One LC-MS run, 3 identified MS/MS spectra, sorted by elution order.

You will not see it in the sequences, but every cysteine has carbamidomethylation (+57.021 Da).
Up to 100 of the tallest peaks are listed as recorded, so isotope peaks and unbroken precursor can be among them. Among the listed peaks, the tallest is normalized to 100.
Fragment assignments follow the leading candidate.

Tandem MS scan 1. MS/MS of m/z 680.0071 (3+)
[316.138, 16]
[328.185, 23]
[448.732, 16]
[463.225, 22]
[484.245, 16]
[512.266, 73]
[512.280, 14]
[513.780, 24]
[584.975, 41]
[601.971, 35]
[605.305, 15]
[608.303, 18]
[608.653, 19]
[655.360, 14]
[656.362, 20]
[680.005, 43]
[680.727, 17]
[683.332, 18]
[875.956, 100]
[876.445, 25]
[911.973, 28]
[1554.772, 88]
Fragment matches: y17++ at 875.96, y15+ at 1554.77, y10++ at 512.27, y6++ at 328.19, b14-H2O++ at 683.33, b5+ at 484.25, b12++ at 605.31, y6+ at 655.36
Matches: {"TDAPVPEHPAPPSSPASPQR": 0.90}
PTMs: none
Elemental formula: C88H136N26O30
Matched intensity: 51%
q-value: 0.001
Observed mass: 2036.999 Da
Order not fixed by the main ion series: T1-A3, P4-V5, P6-A10, P15-R20

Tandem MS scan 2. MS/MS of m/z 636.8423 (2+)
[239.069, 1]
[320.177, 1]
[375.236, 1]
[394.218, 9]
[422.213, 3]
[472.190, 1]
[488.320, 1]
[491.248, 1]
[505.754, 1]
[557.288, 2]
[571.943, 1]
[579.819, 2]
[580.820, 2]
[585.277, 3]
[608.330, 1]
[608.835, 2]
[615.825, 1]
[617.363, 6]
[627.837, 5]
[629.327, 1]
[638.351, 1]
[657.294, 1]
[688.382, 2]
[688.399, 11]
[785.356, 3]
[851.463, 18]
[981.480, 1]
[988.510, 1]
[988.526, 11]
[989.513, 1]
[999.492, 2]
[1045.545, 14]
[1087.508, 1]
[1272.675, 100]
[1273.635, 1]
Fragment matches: parent+ at 1272.68, y7+ at 851.46, y9+ at 1045.55, y8+ at 988.53, y6+ at 688.40, a5+ at 394.22, y5+ at 617.36, parent-H2O++ at 627.84, b5+ at 422.21, b6+ at 585.28, b8+ at 785.36, b10+ at 999.49, a6+ at 557.29, y10++ at 579.82, y3+ at 375.24, y11++ at 608.33, b10-H2O+ at 981.48, y4+ at 488.32, b10-H2O++ at 491.25
Matches: {"GGIGHYAELTVR": 0.99}
PTMs: none
Elemental formula: C56H89N17O17
Matched intensity: 91%
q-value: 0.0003
Observed mass: 1271.670 Da
Order not fixed by the main ion series: V11-R12

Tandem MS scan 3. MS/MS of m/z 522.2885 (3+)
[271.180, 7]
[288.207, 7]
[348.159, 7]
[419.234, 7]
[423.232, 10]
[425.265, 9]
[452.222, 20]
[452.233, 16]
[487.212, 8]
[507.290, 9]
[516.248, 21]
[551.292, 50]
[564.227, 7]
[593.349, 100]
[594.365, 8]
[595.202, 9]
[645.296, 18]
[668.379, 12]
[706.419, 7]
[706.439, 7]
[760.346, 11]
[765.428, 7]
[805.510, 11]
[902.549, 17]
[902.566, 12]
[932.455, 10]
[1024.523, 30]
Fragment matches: y5+ at 593.35, b5-H2O+ at 516.25, b6-H2O+ at 645.30, y8+ at 902.55, y7+ at 805.51, b7+ at 760.35, y3+ at 425.27, y9-H2O++ at 507.29, int VTM[Oxidation] at 348.16, y2-NH3+ at 271.18, y6+ at 706.44, y2+ at 288.21
Matches: {"SVTM[Oxidation]VEPVLPAHLR": 0.90}
PTMs: oxidation on M4
Elemental formula: C69H117N19O20S
Matched intensity: 51%
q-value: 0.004
Observed mass: 1563.844 Da
Order not fixed by the main ion series: S1-E6, P10-A11, L13-R14

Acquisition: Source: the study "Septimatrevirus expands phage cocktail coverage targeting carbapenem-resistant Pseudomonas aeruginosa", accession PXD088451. Septimatrevirus and Pbunavirus phages were isolated and characterized for host range against carbapenem-resistant Pseudomonas aeruginosa, cytotoxicity and cocktail stability. Proteomics was used to characterize a purified phage preparation (virion proteins); a single run is deposited. Digestion was done with trypsin. Mass spectrometer used: timsTOF HT.